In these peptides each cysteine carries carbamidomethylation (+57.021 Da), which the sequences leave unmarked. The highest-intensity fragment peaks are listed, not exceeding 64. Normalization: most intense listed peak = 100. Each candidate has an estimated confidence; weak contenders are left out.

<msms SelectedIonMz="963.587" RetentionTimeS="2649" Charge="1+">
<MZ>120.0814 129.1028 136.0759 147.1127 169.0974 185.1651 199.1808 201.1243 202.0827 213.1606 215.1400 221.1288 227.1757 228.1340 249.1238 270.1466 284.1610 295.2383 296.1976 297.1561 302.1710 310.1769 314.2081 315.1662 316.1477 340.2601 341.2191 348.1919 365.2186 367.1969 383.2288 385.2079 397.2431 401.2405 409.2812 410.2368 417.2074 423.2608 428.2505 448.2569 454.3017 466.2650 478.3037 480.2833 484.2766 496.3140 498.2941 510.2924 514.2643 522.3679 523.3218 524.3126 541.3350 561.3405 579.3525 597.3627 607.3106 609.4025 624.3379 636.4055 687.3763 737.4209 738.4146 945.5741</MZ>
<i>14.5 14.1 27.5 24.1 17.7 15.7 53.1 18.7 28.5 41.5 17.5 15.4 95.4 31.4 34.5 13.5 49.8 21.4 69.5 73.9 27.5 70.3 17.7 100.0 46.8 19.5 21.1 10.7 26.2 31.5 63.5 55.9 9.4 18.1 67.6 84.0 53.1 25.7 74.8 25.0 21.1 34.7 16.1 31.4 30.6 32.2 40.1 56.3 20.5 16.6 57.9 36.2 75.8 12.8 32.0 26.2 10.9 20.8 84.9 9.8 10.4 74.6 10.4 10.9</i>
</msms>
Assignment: LIINSLYK
Certainty: 0.99
Not ruled out: -
Elemental formula: C46H78N10O12; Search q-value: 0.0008; Taxon: Mus musculus; Order not fixed by the main ion series: none
Fragment assignments: {"int(INS)": 315.17, "b2": 227.18, "y5": 624.34, "b5": 541.34, "int(IINS)": 428.25, "y6": 737.42, "int(INS-H2O)": 297.16, "y2": 310.18, "b5-H2O": 523.32, "y4": 510.29, "a2": 199.18, "b5-NH3": 524.31, "Y immonium": 136.08, "y3": 423.26, "y1": 147.11, "int(IIN)": 341.22, "b4": 454.30, "b3": 340.26, "y1-H2O": 129.10, "parent-H2O": 945.57, "y5-NH3": 607.31, "b6-H2O": 636.41}

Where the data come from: The analysed material came from Mus musculus. The peptides come from proteins digested with trypsin. For these measurements the instrument was Q Exactive HF.